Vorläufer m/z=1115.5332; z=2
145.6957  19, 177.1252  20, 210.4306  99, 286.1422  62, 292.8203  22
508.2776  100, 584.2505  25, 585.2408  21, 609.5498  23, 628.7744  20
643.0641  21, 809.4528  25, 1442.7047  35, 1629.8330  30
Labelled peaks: {"y4": 508.28, "y7": 809.45, "y12": 1442.70, "b3": 286.14, "b6-18": 584.25, "b6-17": 585.24}
Likeliest peptide: EGVMNASVEFDIETLSPTYK
Probability correct: 0.60

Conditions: Sample origin: Bacillus subtilis subsp. subtilis str. 168. The sample: strain: 168. Digest: trypsin. These spectra were measured on Q Exactive.